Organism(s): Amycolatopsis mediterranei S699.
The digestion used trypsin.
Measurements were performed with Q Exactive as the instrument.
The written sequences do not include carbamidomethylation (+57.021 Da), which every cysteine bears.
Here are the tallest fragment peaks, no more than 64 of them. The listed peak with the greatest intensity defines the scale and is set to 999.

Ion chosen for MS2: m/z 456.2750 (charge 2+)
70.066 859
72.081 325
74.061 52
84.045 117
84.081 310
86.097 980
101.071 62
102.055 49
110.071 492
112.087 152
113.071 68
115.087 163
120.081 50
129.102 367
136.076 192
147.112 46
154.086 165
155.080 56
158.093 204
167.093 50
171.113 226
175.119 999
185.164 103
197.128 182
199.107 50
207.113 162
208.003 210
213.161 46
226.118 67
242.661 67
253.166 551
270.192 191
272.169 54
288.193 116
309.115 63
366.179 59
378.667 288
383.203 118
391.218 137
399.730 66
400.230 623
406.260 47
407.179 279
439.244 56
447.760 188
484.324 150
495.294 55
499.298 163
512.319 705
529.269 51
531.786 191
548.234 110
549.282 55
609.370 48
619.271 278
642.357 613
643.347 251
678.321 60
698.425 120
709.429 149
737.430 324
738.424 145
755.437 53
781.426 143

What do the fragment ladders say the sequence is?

From precursor m/z 456.2750 and charge 2+, the neutral mass comes to 910.535 Da.

Reading from the C-terminal end, the y series starts at water plus a proton (19.018):
y1 175.119: +156.101 = R
y3 400.230: +225.111 = a gap that could be P + Q
y4 529.269: +129.039 = E
y5 642.357: +113.088 = L/I
Remainder from the last y ion to MH+: 269.19 = a gap that could be L/I + R

b ladder from the N-terminus, baseline proton = 1.007:
b2 270.192: +269.185 = a gap that could be L/I + R
b4 512.319: +242.127 = a gap that could be E + L/I, or K + N
b5 609.370: +97.051 = P
b6 737.430: +128.060 = Q
From the last b ion to the whole peptide (MH+, less water): 156.10 = R

These steps get as far as [gap 269.185]LEPQR, leaving the gaps open. Any L could be I.

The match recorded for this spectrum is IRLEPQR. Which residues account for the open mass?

269.185 = IR (calculated 269.185)
Whole peptide: calculated 910.535 Da, measured 910.535.

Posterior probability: 98%
Peak annotations:
  70.07 Imm-P
  84.05 Imm-E-H2O
  86.10 Imm-L/I
  101.07 Imm-Q
  102.06 Imm-E
  112.09 Imm-R-NH3
  158.09 y1-NH3
  175.12 y1
  226.12 internal PQ
  253.17 b2-NH3
  270.19 b2
  383.20 y3-NH3
  391.22 y6-NH3++
  399.73 y6++
  400.23 y3
  447.76 prec-NH3++
  484.32 a4
  495.29 b4-NH3
  512.32 b4
  529.27 y4
  609.37 b5
  642.36 y5
  709.43 a6
  737.43 b6
  781.43 y6-NH3